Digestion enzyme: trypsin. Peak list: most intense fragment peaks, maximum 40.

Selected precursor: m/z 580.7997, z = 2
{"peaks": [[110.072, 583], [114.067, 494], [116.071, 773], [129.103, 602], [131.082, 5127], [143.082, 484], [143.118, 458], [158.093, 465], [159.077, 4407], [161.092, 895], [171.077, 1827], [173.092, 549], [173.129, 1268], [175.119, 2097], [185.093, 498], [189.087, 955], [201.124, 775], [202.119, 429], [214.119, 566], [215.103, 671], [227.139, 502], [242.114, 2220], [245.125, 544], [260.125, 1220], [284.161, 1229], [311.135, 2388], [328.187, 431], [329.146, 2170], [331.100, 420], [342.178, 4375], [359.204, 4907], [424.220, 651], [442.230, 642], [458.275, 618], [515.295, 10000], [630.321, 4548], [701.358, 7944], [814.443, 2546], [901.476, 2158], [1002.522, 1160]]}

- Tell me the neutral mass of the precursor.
  1159.585 Da, from (m/z − 1.00728) × 2.

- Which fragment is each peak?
  y(1) +R at 175.119; y(3) +PS at 359.204; y(4) +V at 458.275; y(5) +G at 515.295; y(6) +D at 630.321; y(7) +A at 701.358; y(8) +L at 814.443; y(9) +S at 901.476; y(10) +T at 1002.522; b(2) +SA at 159.077; b(3) +T at 260.125; y(1)-NH3 at 158.093; y(2)-NH3 at 245.125; y(3)-NH3 at 342.178; b(3)-H2O at 242.114; b(4)-H2O at 329.146; b(5)-H2O at 442.230; a(2) at 131.082; int(TS-CO) at 161.092; int(TS-H2O) at 171.077; int(AT) at 173.092; int(SL-CO) at 173.129; int(PS) at 185.093; int(TS) at 189.087; int(SL) at 201.124; int(VPS) at 284.161

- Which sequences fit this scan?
  1) SATSLADGVPSR	99%

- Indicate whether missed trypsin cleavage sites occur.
  Missed sites: 0.

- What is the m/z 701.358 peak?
  The ion at m/z 701.358 is y(7), corresponding to the last 7 residues (ADGVPSR), charge 1+.